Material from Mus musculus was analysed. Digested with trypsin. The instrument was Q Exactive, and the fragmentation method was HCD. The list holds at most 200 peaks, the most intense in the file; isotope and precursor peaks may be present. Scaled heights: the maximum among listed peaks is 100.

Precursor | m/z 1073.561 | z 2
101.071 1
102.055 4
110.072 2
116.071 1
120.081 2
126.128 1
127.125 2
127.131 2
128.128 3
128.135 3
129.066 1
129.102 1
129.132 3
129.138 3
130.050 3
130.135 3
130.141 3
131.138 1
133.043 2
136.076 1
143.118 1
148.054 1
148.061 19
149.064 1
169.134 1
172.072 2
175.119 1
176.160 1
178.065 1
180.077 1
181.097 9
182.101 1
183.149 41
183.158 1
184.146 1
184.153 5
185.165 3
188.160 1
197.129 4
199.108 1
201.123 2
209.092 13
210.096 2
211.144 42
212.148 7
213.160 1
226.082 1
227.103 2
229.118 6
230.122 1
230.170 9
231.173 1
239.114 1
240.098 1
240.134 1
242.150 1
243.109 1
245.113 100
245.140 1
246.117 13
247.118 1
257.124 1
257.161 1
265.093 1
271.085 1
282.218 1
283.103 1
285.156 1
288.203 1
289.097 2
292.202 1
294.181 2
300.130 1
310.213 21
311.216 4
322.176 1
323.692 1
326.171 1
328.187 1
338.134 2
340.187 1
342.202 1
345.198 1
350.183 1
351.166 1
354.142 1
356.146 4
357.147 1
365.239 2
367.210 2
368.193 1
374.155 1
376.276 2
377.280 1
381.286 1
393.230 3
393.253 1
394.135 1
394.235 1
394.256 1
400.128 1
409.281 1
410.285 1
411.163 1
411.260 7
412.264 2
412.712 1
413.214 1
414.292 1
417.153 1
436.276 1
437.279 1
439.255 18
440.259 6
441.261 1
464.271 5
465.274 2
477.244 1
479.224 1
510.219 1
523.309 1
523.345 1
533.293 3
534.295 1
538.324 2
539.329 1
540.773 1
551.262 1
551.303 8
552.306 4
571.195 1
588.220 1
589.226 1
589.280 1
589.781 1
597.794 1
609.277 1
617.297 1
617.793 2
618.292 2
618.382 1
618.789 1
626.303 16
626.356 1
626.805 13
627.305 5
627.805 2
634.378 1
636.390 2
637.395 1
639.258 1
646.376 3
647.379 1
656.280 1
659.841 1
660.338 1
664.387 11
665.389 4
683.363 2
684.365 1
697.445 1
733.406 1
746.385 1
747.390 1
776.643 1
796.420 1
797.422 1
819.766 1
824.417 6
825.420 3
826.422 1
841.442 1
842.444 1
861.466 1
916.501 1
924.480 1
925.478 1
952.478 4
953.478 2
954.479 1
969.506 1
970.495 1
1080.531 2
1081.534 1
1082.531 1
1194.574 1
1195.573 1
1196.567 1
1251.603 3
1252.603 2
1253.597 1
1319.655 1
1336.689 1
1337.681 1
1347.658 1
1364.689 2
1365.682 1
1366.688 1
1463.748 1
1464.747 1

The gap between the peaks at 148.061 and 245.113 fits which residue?
A difference of 97.052 is observed; it matches proline (P), residue mass 97.053.

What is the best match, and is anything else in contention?
[+229.1629]-YASIC[+57.0215]QQNGIVPIVEPE
Estimated confidence: confident, 99%

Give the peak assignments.
| m/z | ion |
|---|---|
| 148.061 | y1 |
| 245.113 | y2 |
| 374.155 | y3 |
| 683.363 | y6 |
| 393.230 | b1 |
| 464.271 | b2 |
| 551.303 | b3 |
| 664.387 | b4 |
| 824.417 | b5 |
| 952.478 | b6 |
| 1080.531 | b7 |
| 1194.574 | b8 |
| 1251.603 | b9 |
| 1364.689 | b10 |
| 1463.748 | b11 |
| 130.050 | y1-H2O |
| 227.103 | y2-H2O |
| 356.146 | y3-H2O |
| 533.293 | b3-H2O |
| 646.376 | b4-H2O |
| 1347.658 | b10-NH3 |
| 365.239 | a1 |
| 436.276 | a2 |
| 523.309 | a3 |
| 636.390 | a4 |
| 796.420 | a5 |
| 924.480 | a6 |
| 1336.689 | a10 |
| 169.134 | VP-CO internal |
| 172.072 | NG internal |
| 183.149 | PI-CO internal |
| 185.165 | IV-CO internal |
| 197.129 | VP internal |
| 201.123 | SI internal |
| 211.144 | PI internal |
| 213.160 | IV internal |
| 229.118 | VE internal |
| 243.109 | QN internal |
| 257.124 | QQ internal |
| 285.156 | NGI internal |
| 289.097 | C[+57.0215]Q internal |
| 300.130 | QNG internal |
| 310.213 | IVP internal |
| 326.171 | VEP internal |
| 342.202 | IVE internal |
| 409.281 | VPIV internal |
| 413.214 | QNGI internal |
| 417.153 | C[+57.0215]QQ internal |
| 439.255 | PIVE internal |
| 101.071 | immonium Q |
| 102.055 | immonium E |
| 133.043 | immonium C(cam) |
| 136.076 | immonium Y |
| 230.170 | intact tag |
| 126.128 | reporter |
| 127.125 | reporter |
| 127.131 | reporter |
| 128.128 | reporter |
| 128.135 | reporter |
| 129.132 | reporter |
| 129.138 | reporter |
| 130.135 | reporter |
| 130.141 | reporter |
| 131.138 | reporter |
| 149.064 | y1 isotope |
| 184.153 | PI-CO internal isotope |
| 212.148 | PI internal isotope |
| 230.122 | VE internal isotope |
| 231.173 | intact tag isotope |
| 246.117 | y2 isotope |
| 247.118 | y2 2nd isotope |
| 311.216 | IVP internal isotope |
| 357.147 | y3-H2O isotope |
| 394.235 | b1 isotope |
| 410.285 | VPIV internal isotope |
| 437.279 | a2 isotope |
| 440.259 | PIVE internal isotope |
| 441.261 | PIVE internal 2nd isotope |
| 465.274 | b2 isotope |
| 534.295 | b3-H2O isotope |
| 552.306 | b3 isotope |
| 637.395 | a4 isotope |
| 647.379 | b4-H2O isotope |
| 665.389 | b4 isotope |
| 684.365 | y6 isotope |
| 797.422 | a5 isotope |
| 825.420 | b5 isotope |
| 826.422 | b5 2nd isotope |
| 925.478 | a6 isotope |
| 953.478 | b6 isotope |
| 954.479 | b6 2nd isotope |
| 1081.534 | b7 isotope |
| 1082.531 | b7 2nd isotope |
| 1195.573 | b8 isotope |
| 1196.567 | b8 2nd isotope |
| 1252.603 | b9 isotope |
| 1253.597 | b9 2nd isotope |
| 1337.681 | a10 isotope |
| 1365.682 | b10 isotope |
| 1366.688 | b10 2nd isotope |

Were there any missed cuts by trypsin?
None were missed.

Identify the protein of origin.
Fructose-bisphosphate aldolase C (Aldoc, P05063), residues 174 to 190; it is shared, with other genes numbering 4.

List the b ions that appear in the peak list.
b1, b2, b3, b4, b5, b6, b7, b8, b9, b10 and b11.